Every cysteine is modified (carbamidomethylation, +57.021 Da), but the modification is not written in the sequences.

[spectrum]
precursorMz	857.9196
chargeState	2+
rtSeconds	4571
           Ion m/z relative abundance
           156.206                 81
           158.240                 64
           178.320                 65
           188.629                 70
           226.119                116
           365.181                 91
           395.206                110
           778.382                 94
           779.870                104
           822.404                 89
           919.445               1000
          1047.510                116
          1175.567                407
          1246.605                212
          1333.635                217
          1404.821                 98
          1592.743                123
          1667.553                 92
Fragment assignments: 395.206 = y(3), 822.404 = y(7), 919.445 = y(8), 1175.567 = y(11), 1246.605 = y(12), 1333.635 = y(13), 779.870 = y(15)^2+, 1047.510 = b(12), 365.181 = b(4)-17, 778.382 = b(9)-18, 226.119 = internal PQ
Match: VGPQSAGAQPGPICYGR
Confidence in the match: 99%
Molecular formula: C73H115N23O23S
Error: -0.6 ppm
Explained intensity: 81%
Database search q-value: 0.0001
Measured neutral mass: 1713.825 Da
Residues whose order the peaks leave open: V1-G2, P3-Q4, G7-Q9, G11-P12, I13-C14, Y15-R17

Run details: The origin of the sample is Aquifex aeolicus. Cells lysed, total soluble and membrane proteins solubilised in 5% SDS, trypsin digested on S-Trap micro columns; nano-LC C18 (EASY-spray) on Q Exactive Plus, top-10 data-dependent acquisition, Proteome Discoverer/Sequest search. Experimental condition: strain: VF5; material: cells; medium: SME mineral medium with thiosulfate under H2/CO2; time: late exponential phase; extract: total protein extract (5% SDS), S-Trap digestion. Protein cleavage by trypsin. Fragmented by HCD.